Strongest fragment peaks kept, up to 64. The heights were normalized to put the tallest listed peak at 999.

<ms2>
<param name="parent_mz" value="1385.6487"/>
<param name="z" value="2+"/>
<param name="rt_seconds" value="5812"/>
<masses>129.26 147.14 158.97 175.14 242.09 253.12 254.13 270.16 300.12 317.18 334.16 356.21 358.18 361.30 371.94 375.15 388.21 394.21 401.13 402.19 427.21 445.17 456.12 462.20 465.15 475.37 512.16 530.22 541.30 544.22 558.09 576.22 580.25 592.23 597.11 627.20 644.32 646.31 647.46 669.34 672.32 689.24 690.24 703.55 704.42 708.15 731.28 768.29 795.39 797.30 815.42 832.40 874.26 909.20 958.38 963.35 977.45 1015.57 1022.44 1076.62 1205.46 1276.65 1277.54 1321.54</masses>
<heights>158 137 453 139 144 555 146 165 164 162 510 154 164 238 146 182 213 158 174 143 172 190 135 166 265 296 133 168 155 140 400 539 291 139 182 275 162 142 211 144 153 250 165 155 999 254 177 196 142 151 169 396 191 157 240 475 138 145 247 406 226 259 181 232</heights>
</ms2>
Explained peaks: y1 (147.14), b2 (334.16), y3 (361.30), b3 (465.15), y4 (475.37), y5 (576.22), b4 (580.25), y6 (647.46), y7 (704.42), b5 (708.15), b6 (795.39), y8-NH3 (815.42), y8 (832.40), b7 (909.20), y9 (963.35), b8 (1022.44), y10 (1076.62), b11-H2O (1205.46), y12 (1276.65)
Plausible peptides:
  WM[Oxidation]MDQSNIGSGATVAELMQGATNTLK, 0.95
Elemental formula: C115H188N32O41S3
Calculated monoisotopic mass: 2769.2772 Da
Precursor mass error: +2.0 ppm
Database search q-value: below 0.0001
Observed mass: 2769.283 Da
Order taken from the database: W1-M2, G9-V14, A15-E16, T24-L25

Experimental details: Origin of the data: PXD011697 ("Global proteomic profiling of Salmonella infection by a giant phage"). Sample: Salmonella phage SPN3US. Sample conditions: material: cells; medium: M9CA medium with glucose. Proteolytic enzyme: trypsin. Data were collected on Orbitrap Fusion Lumos. Fragment tolerance: 0.5 m/z.